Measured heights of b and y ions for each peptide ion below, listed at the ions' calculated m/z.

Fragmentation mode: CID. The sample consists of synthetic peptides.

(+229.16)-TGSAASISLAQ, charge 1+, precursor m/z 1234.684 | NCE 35
1088.615 <100%> "b10"
1017.578 <36%> "b9"
904.494 <35%> "b8"
817.462 <31%> "b7"
704.378 <26%> "b6"
617.346 <16%> "b5"
546.308 <9%> "b4"
475.271 <5%> "b3"

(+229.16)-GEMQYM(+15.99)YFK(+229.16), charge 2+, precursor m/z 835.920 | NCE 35
416.234 <100%> "b2"
675.333 <97%> "b4"
376.276 <90%> "y1"
523.344 <65%> "y2"
686.407 <65%> "y3"
1255.605 <48%> "y7"
547.275 <38%> "b3"
1124.565 <33%> "y6"
996.506 <32%> "y5"
1295.564 <29%> "b8"
985.432 <22%> "b6"
628.306 <21%> "y7²⁺"
417.225 <20%> "y4²⁺"
692.828 <18%> "y8²⁺"
838.397 <16%> "b5"
1148.495 <13%> "b7"
287.192 <7%> "b1"
562.786 <3%> "y6²⁺"

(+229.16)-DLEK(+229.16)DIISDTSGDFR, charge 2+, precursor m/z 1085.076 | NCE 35
912.981 <100%> "y14²⁺"
1487.836 <78%> "b9"
1847.964 <71%> "b13"
1059.609 <69%> "b5"
682.315 <68%> "y6"
1110.543 <56%> "y10"
322.187 <36%> "y2"
997.458 <18%> "y9"
791.917 <17%> "y12²⁺"
924.486 <17%> "b13²⁺"
884.374 <16%> "y8"
1285.777 <16%> "b7"
1172.693 <14%> "b6"
944.582 <12%> "b4"
744.422 <11%> "b9²⁺"
1225.570 <9%> "y11"
587.324 <6%> "b3"
1582.827 <6%> "y12"
797.342 <5%> "y7"
345.197 <4%> "b1"
1372.809 <4%> "b8"
1824.954 <4%> "y14"
1995.032 <4%> "b14"
458.281 <3%> "b2"
581.268 <3%> "y5"
856.439 <3%> "y13²⁺"
643.392 <2%> "b7²⁺"
1588.883 <2%> "b10"
1675.915 <2%> "b11"
1732.937 <2%> "b12"
838.461 <1%> "b11²⁺"
1711.870 <1%> "y13"

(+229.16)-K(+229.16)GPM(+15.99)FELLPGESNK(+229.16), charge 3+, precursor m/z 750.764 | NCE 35
695.912 <100%> "b8²⁺"
860.468 <91%> "y6"
639.370 <53%> "b7²⁺"
430.737 <23%> "y6²⁺"
582.828 <20%> "b6²⁺"
577.351 <10%> "y3"
681.877 <9%> "y10²⁺"
376.276 <7%> "y1"
763.415 <7%> "y5"
973.552 <7%> "y7"
1390.817 <7%> "b8"
608.343 <5%> "y9²⁺"
706.393 <5%> "y4"
487.279 <4%> "y7²⁺"
490.319 <4%> "y2"
644.450 <3%> "b2"
837.470 <3%> "b11²⁺"
1086.636 <3%> "y8"
518.307 <2%> "b5²⁺"
587.428 <2%> "b1"
772.949 <2%> "b10²⁺"
880.987 <2%> "b12²⁺"
938.008 <2%> "b13²⁺"
1277.733 <2%> "b7"
444.772 <1%> "b4²⁺"
803.921 <1%> "y12²⁺"
832.432 <1%> "y13²⁺"
888.538 <1%> "b4"

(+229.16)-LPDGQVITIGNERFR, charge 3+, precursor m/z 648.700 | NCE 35
695.383 <100%> "y12²⁺"
801.423 <85%> "y14²⁺"
555.334 <25%> "b3"
740.414 <24%> "b5"
343.254 <20%> "b1"
839.482 <19%> "b6"
885.491 <14%> "b14²⁺"
778.395 <7%> "y6"
811.957 <7%> "b13²⁺"
239.648 <6%> "y3²⁺"
992.527 <5%> "y8"
553.309 <4%> "y9²⁺"
952.567 <4%> "b7"
322.187 <3%> "y2"
446.243 <3%> "y7²⁺"
478.288 <3%> "y3"
612.355 <3%> "b4"
752.897 <3%> "y13²⁺"
891.480 <3%> "y7"
496.767 <2%> "y8²⁺"
721.374 <2%> "y5"
1053.614 <2%> "b8"
1105.611 <2%> "y9"
1466.805 <2%> "b12"
304.169 <1%> "y4²⁺"
389.701 <1%> "y6²⁺"
602.844 <1%> "y10²⁺"

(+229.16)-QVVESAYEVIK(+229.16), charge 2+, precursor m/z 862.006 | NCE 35
376.276 <100%> "y1"
685.408 <95%> "b4"
1038.603 <83%> "y7"
358.229 <81%> "b1"
457.297 <79%> "b2"
1266.714 <76%> "y9"
1135.583 <73%> "b8"
1167.646 <70%> "y8"
588.428 <68%> "y3"
489.360 <66%> "y2"
1234.652 <66%> "b9"
556.366 <65%> "b3"
1365.783 <60%> "y10"
880.534 <59%> "y5"
843.477 <52%> "b6"
1347.736 <50%> "b10"
717.471 <46%> "y4"
772.440 <45%> "b5"
1006.541 <38%> "b7"
951.571 <37%> "y6"
633.861 <1%> "y9²⁺"

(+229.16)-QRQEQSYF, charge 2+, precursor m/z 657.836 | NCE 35
575.296 <100%> "b7²⁺"
493.764 <73%> "b6²⁺"
386.219 <53%> "b4²⁺"
450.248 <40%> "b5²⁺"
771.431 <24%> "b4"
986.522 <19%> "b6"
642.388 <17%> "b3"
899.490 <16%> "b5"
329.150 <15%> "y2"
358.229 <13%> "b1"
957.442 <13%> "y7"
514.330 <12%> "b2"
479.225 <9%> "y7²⁺"
544.240 <8%> "y4"
1149.585 <6%> "b7"
416.182 <2%> "y3"
801.341 <2%> "y6"

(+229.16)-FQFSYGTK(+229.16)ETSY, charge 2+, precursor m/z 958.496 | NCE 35
867.959 <100%> "b11²⁺"
824.443 <98%> "b10²⁺"
773.919 <92%> "b9²⁺"
1014.531 <68%> "y7"
1264.626 <64%> "y9"
709.398 <63%> "b8²⁺"
505.297 <60%> "b2"
1411.694 <48%> "y10"
652.366 <39%> "b3"
1177.594 <39%> "y8"
739.398 <36%> "b4"
377.239 <33%> "b1"
902.461 <27%> "b5"
1539.753 <27%> "y11"
856.461 <24%> "y5"
1060.530 <16%> "b7"
959.482 <2%> "b6"
1546.831 <2%> "b9"
507.769 <1%> "y7²⁺"
1417.788 <1%> "b8"

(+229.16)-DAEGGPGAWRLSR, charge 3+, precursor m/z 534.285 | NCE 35
628.828 <100%> "y12²⁺"
713.867 <80%> "b12²⁺"
659.320 <72%> "b5"
545.277 <46%> "b3"
345.197 <30%> "b1"
613.809 <30%> "b10²⁺"
375.235 <18%> "y3"
416.234 <18%> "b2"
471.767 <18%> "y8²⁺"
602.298 <15%> "b4"
884.431 <14%> "b8"
813.394 <13%> "b7"
670.351 <12%> "b11²⁺"
175.119 <9%> "y1"
500.278 <9%> "y9²⁺"
593.310 <8%> "y11²⁺"
394.730 <7%> "y6²⁺"
262.151 <6%> "y2"
359.211 <4%> "y5²⁺"
266.172 <3%> "y4²⁺"
717.415 <3%> "y5"
845.474 <2%> "y7"
1070.510 <2%> "b9"
188.121 <1%> "y3²⁺"
423.241 <1%> "y7²⁺"
788.453 <1%> "y6"

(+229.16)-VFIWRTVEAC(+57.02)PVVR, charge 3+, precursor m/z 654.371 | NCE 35
746.403 <100%> "b10²⁺"
844.463 <100%> "b12²⁺"
701.376 <88%> "y6"
816.938 <85%> "y13²⁺"
830.419 <67%> "y7"
630.339 <54%> "y5"
589.391 <40%> "b3"
893.997 <35%> "b13²⁺"
466.289 <31%> "b5²⁺"
1030.535 <29%> "y9"
666.387 <26%> "b9²⁺"
476.307 <22%> "b2"
470.309 <18%> "y4"
929.487 <17%> "y8"
775.470 <15%> "b4"
329.239 <14%> "b1"
566.347 <14%> "b7²⁺"
794.929 <14%> "b11²⁺"
743.403 <12%> "y12²⁺"
686.861 <8%> "y11²⁺"
516.813 <6%> "b6²⁺"
1032.619 <6%> "b6"
593.822 <4%> "y10²⁺"
274.187 <3%> "y2"
465.247 <3%> "y8²⁺"
931.572 <3%> "b5"
1331.767 <3%> "b9"
1491.798 <3%> "b10"
515.771 <1%> "y9²⁺"
1131.688 <1%> "b7"
1260.730 <1%> "b8"

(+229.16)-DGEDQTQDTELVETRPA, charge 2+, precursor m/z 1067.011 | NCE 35
1022.487 <100%> "b16²⁺"
1015.542 <64%> "y9"
973.961 <49%> "b15²⁺"
646.288 <44%> "b4"
1118.480 <41%> "b8"
1003.453 <31%> "b7"
1788.825 <31%> "y16"
1487.734 <23%> "y13"
345.197 <19%> "b1"
894.916 <18%> "y16²⁺"
785.452 <17%> "y7"
444.257 <13%> "y4"
1689.765 <11%> "b13"
774.347 <10%> "b5"
866.405 <10%> "y15²⁺"
1348.570 <10%> "b10"
875.394 <9%> "b6"
1602.761 <9%> "y14"
531.261 <8%> "b3"
573.299 <8%> "y5"
914.494 <8%> "y8"
1359.675 <8%> "y12"
1461.654 <7%> "b11"
1560.723 <7%> "b12"
1130.569 <6%> "y10"
672.367 <4%> "y6"
680.341 <3%> "y12²⁺"
801.884 <3%> "y14²⁺"
1258.627 <3%> "y11"
508.275 <2%> "y9²⁺"
744.370 <2%> "y13²⁺"
1219.528 <2%> "b9"
1790.813 <2%> "b14"
402.219 <1%> "b2"
1731.803 <1%> "y15"

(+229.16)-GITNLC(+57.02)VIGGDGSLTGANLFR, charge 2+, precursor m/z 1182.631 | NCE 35
1035.558 <100%> "y10"
1329.703 <67%> "b11"
1100.634 <39%> "b8"
1264.628 <39%> "y13"
987.549 <28%> "b7"
888.481 <24%> "b6"
1377.712 <22%> "y14"
1150.585 <17%> "y11"
615.366 <16%> "b4"
1636.811 <15%> "y16"
728.450 <14%> "b5"
1476.781 <11%> "y15"
778.421 <8%> "y7"
1157.655 <7%> "b9"
1207.607 <7%> "y12"
1964.986 <6%> "y19"
400.276 <5%> "b2"
501.323 <5%> "b3"
677.373 <5%> "y6"
1586.841 <5%> "b14"
1749.895 <5%> "y17"
891.505 <4%> "y8"
978.537 <4%> "y9"
1214.677 <4%> "b10"
1863.938 <4%> "y18"
1687.889 <3%> "b15"
549.314 <2%> "y4"
620.352 <2%> "y5"
1473.757 <2%> "b13"
1815.947 <2%> "b17"
1929.990 <2%> "b18"
435.271 <1%> "y3"
1386.725 <1%> "b12"
1744.910 <1%> "b16"